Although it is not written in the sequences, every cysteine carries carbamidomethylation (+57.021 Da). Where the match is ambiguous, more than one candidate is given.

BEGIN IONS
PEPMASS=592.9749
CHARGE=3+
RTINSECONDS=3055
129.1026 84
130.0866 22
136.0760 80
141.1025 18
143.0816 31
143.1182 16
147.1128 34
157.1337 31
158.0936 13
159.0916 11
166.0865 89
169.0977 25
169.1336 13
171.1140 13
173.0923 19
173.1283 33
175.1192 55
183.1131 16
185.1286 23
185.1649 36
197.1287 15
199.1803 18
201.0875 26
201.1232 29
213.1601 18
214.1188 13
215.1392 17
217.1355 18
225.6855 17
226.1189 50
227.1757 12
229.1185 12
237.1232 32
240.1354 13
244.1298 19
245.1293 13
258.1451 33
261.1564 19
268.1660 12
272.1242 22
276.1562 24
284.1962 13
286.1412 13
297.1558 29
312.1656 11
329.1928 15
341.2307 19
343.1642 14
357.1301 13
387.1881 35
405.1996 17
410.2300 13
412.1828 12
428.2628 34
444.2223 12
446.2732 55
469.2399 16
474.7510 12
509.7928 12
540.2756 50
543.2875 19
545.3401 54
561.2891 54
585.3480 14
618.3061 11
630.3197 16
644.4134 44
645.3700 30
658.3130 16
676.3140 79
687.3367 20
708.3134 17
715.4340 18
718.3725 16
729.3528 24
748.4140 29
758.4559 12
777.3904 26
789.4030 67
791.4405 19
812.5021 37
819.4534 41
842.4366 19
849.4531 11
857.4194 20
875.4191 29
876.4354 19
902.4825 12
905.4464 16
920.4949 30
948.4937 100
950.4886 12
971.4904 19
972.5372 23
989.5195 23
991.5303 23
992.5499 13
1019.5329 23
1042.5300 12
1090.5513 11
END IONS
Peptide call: KDPQAFTSLLDGVEEK
Posterior probability: 0.99
Other contenders: nothing close
Elemental formula: C78H125N19O28; Precursor error: +4.9 ppm; Bonds covered: 12 of 15; From protein: MBL fold metallo-hydrolase (OGH68_08480, A0ABY6I447); Taxon: Streptomyces peucetius; Observed mass: 1775.903 Da; Residues the ladder does not order: K1-D2, P3-Q4, G12-V13
Ions assigned:
129.10: y1-H2O
130.09: y1-NH3
147.11: y1
226.12: b2-H2O
244.13: b2
258.15: y2-H2O
272.12: DGV internal
276.16: y2
286.14: LDG internal
297.16: PQA internal
387.19: y3-H2O
405.20: y3
412.18: DPQA internal
444.22: PQAF internal
469.24: b4
540.28: b5
543.29: y5-H2O
561.29: y5
658.31: y6-H2O
676.31: y6
687.34: b6
789.40: y7
857.42: b8-H2O
875.42: b8
902.48: y8
971.49: b9-NH3
989.52: y9
1090.55: y10

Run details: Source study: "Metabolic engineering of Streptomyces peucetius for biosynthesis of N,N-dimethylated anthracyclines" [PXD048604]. Taxonomy: Streptomyces peucetius subsp. caesius. Cleaved with trypsin. The measurements used Q Exactive HF as the mass spectrometer and HCD for fragmentation.